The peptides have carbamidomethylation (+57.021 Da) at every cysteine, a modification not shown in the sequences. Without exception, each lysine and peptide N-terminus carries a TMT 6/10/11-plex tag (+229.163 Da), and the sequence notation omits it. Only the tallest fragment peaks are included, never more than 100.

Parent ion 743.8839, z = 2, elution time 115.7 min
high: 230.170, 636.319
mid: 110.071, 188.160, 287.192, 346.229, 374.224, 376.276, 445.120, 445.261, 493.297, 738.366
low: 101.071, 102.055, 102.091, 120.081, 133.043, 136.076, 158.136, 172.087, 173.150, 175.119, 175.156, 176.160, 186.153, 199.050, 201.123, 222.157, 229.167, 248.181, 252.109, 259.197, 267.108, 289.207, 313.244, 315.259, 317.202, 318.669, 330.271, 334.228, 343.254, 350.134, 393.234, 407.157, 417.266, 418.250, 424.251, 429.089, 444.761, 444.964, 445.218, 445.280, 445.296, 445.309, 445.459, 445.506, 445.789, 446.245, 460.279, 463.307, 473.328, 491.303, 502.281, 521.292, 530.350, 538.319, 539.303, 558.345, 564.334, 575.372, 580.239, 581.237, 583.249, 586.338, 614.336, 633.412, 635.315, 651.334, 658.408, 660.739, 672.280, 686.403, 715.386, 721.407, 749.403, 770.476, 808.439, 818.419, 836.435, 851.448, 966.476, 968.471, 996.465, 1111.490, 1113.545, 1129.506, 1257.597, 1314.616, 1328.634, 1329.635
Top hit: GSFDISCDK (confidence 0.99)
Modifications: only the fixed ones
Theoretical neutral mass: 1485.7539 Da
Precursor mass error: -0.5 ppm
Explained intensity: 55%
Bonds covered: 8 of 8
From protein: Cathelicidin antimicrobial peptide (CAMP, P49913)
Residues: 119-127
Precursor neutral mass: 1485.753 Da
Assigned peaks: [(376.276, "y(1)+"), (491.303, "y(2)+"), (651.334, "y(3)+"), (738.366, "y(4)+"), (851.448, "y(5)+"), (966.476, "y(6)+"), (1113.545, "y(7)+"), (287.192, "b(1)+"), (374.224, "b(2)+"), (521.292, "b(3)+"), (636.319, "b(4)+"), (749.403, "b(5)+"), (836.435, "b(6)+"), (996.465, "b(7)+"), (1111.490, "b(8)+"), (818.419, "b(6)-H2O+"), (259.197, "a(1)+"), (346.229, "a(2)+"), (493.297, "a(3)+"), (721.407, "a(5)+"), (808.439, "a(6)+"), (968.471, "a(7)+"), (350.134, "int SFD"), (120.081, "imm. F"), (133.043, "imm. C(cam)"), (230.170, "tag ion")]

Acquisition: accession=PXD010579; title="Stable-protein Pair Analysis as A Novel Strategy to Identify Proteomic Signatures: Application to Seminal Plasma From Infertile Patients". The sample is from Homo sapiens. Cell-free seminal plasma; reduction with TCEP, alkylation with IAA, acetone precipitation, trypsin digestion; TMT 10-plex labelling, C18 clean-up; nano-LC C18 320 min gradient on LTQ-Orbitrap Velos, positive mode, top-50 HCD MS2. Sample conditions: material: seminal plasma. The protease used was trypsin. How were the spectra acquired? On LTQ Orbitrap Velos, using HCD.